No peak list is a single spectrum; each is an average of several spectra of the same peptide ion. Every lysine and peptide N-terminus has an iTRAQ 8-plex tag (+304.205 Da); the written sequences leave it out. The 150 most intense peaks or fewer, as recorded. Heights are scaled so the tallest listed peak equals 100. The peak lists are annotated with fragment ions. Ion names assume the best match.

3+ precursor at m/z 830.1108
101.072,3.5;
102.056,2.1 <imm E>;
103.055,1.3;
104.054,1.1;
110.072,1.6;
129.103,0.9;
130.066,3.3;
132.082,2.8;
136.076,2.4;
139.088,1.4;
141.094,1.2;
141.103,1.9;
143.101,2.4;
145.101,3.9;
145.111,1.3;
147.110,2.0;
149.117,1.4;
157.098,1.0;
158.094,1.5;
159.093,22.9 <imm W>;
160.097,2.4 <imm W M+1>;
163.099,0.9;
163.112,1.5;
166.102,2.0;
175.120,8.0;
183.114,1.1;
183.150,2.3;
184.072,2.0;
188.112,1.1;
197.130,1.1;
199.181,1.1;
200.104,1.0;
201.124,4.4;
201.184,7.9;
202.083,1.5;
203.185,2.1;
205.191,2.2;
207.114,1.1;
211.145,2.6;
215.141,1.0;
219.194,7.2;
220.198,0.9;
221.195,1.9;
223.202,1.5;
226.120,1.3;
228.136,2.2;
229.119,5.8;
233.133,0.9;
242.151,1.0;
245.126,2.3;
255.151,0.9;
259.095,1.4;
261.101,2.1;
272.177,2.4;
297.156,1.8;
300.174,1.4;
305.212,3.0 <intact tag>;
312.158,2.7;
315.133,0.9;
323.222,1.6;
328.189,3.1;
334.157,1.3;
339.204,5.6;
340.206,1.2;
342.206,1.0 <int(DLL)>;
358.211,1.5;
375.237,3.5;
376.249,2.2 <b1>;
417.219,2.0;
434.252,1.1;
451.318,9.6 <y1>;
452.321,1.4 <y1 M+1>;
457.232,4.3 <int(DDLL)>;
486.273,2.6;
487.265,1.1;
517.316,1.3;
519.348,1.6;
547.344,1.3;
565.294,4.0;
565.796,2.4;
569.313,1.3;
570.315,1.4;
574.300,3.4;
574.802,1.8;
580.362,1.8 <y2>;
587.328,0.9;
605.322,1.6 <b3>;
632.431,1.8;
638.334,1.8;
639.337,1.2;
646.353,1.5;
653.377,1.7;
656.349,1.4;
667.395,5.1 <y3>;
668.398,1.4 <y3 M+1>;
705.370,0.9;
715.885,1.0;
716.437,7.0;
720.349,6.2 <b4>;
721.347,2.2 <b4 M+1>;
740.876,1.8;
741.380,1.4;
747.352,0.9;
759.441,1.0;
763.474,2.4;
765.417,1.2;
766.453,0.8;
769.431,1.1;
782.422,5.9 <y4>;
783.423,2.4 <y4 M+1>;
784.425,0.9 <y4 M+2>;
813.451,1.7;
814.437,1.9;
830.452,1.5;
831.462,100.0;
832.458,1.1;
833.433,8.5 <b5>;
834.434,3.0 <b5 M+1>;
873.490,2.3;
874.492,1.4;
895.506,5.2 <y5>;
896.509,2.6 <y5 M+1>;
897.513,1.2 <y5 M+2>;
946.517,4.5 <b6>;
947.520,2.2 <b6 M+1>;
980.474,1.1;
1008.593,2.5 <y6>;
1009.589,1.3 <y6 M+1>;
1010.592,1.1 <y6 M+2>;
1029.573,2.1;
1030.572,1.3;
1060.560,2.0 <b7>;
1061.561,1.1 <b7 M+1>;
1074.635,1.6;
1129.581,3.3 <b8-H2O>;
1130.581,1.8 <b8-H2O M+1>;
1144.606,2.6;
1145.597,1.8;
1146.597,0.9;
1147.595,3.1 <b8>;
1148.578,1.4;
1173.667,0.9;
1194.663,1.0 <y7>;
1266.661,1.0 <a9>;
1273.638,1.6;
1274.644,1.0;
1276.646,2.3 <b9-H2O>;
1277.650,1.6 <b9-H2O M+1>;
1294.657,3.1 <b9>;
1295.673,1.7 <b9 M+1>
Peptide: ANDDLLNSFWLLDSEK - 0.99
Modified residues: only the fixed ones
Chemical formula: C98[13C]14H174N26[15N]2O35
Cleavages seen: 14 of 15
From protein: Autonomous glycyl radical cofactor (grcA, P68066)
Position in protein: 11-26

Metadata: The sample material stems from Escherichia coli. The fragments were produced by HCD.